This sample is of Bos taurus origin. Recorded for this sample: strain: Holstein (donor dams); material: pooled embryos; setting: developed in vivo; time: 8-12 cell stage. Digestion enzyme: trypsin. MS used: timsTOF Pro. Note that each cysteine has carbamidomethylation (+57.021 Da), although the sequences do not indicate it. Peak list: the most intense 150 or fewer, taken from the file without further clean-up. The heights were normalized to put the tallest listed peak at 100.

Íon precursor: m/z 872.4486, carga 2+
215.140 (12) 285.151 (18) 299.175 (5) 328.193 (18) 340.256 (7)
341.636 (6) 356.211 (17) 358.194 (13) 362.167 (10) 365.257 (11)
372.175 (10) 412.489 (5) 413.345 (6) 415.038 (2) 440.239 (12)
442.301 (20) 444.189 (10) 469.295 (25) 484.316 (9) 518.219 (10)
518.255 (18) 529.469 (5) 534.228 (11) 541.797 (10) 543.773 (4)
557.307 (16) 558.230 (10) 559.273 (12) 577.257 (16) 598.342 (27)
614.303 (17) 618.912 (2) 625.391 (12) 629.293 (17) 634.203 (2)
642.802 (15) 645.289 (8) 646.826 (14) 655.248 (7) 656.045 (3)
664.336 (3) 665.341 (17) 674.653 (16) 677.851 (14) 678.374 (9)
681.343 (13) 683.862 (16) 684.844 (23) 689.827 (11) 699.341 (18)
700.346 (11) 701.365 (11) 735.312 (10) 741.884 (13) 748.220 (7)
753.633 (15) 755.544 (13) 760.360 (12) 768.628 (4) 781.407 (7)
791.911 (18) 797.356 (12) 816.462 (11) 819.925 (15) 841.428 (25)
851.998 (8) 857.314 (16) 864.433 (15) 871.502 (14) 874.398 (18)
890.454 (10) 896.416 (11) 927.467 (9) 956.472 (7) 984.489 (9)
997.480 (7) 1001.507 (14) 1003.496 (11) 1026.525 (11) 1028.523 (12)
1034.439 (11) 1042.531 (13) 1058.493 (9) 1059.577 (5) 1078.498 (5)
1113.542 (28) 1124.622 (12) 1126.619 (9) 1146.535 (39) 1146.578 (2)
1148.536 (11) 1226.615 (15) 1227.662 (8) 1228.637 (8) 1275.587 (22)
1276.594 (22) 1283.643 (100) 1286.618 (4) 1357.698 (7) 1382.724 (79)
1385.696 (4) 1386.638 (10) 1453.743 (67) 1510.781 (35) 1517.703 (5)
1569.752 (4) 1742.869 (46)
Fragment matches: 340.256 = b3+, 362.167 = y5+, 372.175 = internal LEE, 469.295 = b4+, 518.255 = y7+, 598.342 = b5+, 629.293 = y14-H2O++, 819.925 = b17++, 984.489 = y11-H2O+, 1026.525 = b9+, 1113.542 = b10+, 1146.535 = y13+, 1226.615 = b11+, 1275.587 = y14+, 1276.594 = y14+ iso1, 1283.643 = b12+, 1382.724 = b13+, 1386.638 = y15-H2O+, 1453.743 = b14+, 1510.781 = b15+, 1517.703 = y16+
First choice: LLLEEGSFHSLGVAGAGS
Probability: 99%
Close rivals: none close
Mods: none
Chemical formula: C77H122N20O26
Calculated mass: 1742.8839 Da
Precursor mass error: -0.7 ppm
Protein: Hedgehog protein (IHH, F6QA78)
Position in protein: 395-412
Neutral mass: 1742.883 Da
Stretches of unproven order: G6-H9, A16-G17